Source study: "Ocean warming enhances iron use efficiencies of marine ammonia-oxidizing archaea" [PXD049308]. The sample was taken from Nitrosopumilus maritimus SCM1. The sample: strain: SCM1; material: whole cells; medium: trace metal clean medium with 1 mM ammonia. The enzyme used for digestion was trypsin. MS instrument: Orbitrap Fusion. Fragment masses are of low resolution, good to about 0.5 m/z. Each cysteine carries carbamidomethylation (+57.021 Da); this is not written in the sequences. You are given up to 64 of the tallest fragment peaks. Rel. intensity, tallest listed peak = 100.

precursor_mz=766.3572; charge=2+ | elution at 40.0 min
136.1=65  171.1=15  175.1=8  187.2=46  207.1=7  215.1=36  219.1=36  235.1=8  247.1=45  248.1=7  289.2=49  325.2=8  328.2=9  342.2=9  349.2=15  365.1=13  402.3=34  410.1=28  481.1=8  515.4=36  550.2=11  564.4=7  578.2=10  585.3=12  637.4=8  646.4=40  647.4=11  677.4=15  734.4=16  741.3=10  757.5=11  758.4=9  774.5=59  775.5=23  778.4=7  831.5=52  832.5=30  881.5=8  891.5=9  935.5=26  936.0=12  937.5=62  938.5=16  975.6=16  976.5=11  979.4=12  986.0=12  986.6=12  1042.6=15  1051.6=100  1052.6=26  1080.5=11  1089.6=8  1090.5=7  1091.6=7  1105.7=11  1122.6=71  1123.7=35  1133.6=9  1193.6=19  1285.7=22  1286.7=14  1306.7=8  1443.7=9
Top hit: DMYANYQMLLGGR (confidence 99%)
Precursor error: +2.6 ppm
Explained intensity: 59%
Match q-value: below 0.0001
Protein's organism: Nitrosopumilus maritimus
Order taken from the database: D1-M2
Peak assignments: 175.1 [y1]; 289.2 [y3]; 402.3 [y4]; 515.4 [y5]; 646.4 [y6]; 774.5 [y7]; 937.5 [y8]; 1051.6 [y9]; 1122.6 [y10]; 1285.7 [y11]; 247.1 [b2]; 410.1 [b3]; 481.1 [b4]; 1105.7 [y10-NH3]; 578.2 [b5-NH3]; 741.3 [b6-NH3]; 219.1 [a2]; 136.1 [immonium Y]; 647.4 [y6 iso1]; 775.5 [y7 iso1]; 938.5 [y8 iso1]; 1052.6 [y9 iso1]; 1123.7 [y10 iso1]; 1286.7 [y11 iso1]